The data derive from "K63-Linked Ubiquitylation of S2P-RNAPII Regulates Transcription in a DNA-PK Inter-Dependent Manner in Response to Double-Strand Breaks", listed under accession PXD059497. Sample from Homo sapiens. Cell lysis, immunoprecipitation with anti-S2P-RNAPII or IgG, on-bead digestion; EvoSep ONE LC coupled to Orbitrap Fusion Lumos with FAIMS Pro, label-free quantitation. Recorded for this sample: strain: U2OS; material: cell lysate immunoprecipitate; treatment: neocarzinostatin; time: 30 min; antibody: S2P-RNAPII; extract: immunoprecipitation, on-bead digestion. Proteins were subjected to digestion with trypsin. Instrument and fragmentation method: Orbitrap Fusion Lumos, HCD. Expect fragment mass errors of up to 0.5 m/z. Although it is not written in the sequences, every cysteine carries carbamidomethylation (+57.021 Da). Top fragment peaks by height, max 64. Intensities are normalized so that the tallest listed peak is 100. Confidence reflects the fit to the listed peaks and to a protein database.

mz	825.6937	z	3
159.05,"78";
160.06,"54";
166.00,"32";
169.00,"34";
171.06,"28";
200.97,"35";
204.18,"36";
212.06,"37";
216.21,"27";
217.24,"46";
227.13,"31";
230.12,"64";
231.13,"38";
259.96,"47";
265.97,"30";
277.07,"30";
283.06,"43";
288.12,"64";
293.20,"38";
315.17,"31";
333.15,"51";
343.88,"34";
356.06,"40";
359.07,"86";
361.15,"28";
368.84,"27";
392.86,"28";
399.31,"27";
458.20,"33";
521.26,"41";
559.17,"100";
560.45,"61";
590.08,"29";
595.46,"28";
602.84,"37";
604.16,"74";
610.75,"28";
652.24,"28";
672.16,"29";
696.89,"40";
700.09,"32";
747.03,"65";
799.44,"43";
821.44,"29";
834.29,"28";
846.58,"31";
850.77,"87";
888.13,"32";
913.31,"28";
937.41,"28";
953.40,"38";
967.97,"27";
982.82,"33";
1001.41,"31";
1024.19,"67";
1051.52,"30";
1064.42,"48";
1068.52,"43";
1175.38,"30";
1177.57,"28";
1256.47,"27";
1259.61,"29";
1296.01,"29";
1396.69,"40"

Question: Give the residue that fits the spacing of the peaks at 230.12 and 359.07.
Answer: The two peaks differ by 128.95; this matches glutamate (E), residue mass 129.04.

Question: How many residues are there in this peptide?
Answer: Residue count: 21.

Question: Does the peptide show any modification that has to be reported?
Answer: No, there is none to report.

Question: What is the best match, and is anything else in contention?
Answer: TGAEVPFFETWMQTCMPEEGK (confidence 0.99)

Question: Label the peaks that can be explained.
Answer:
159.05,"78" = ?;
160.06,"54" = ?;
166.00,"32" = ?;
169.00,"34" = ?;
171.06,"28" = ?;
200.97,"35" = ?;
204.18,"36" = y2;
212.06,"37" = ?;
216.21,"27" = ?;
217.24,"46" = ?;
227.13,"31" = ?;
230.12,"64" = b3;
231.13,"38" = ?;
259.96,"47" = ?;
265.97,"30" = ?;
277.07,"30" = ?;
283.06,"43" = ?;
288.12,"64" = ?;
293.20,"38" = ?;
315.17,"31" = ?;
333.15,"51" = y3;
343.88,"34" = ?;
356.06,"40" = ?;
359.07,"86" = b4;
361.15,"28" = ?;
368.84,"27" = ?;
392.86,"28" = ?;
399.31,"27" = ?;
458.20,"33" = b5;
521.26,"41" = ?;
559.17,"100" = y5;
560.45,"61" = ?;
590.08,"29" = ?;
595.46,"28" = ?;
602.84,"37" = ?;
604.16,"74" = ?;
610.75,"28" = ?;
652.24,"28" = ?;
672.16,"29" = ?;
696.89,"40" = ?;
700.09,"32" = ?;
747.03,"65" = ?;
799.44,"43" = ?;
821.44,"29" = a8;
834.29,"28" = ?;
846.58,"31" = ?;
850.77,"87" = ?;
888.13,"32" = ?;
913.31,"28" = ?;
937.41,"28" = ?;
953.40,"38" = ?;
967.97,"27" = ?;
982.82,"33" = ?;
1001.41,"31" = ?;
1024.19,"67" = ?;
1051.52,"30" = ?;
1064.42,"48" = ?;
1068.52,"43" = ?;
1175.38,"30" = ?;
1177.57,"28" = ?;
1256.47,"27" = ?;
1259.61,"29" = ?;
1296.01,"29" = ?;
1396.69,"40" = b12 or y11

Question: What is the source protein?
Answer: Mediator of RNA polymerase II transcription subunit 24 (MED24, O75448), residues 518 to 538.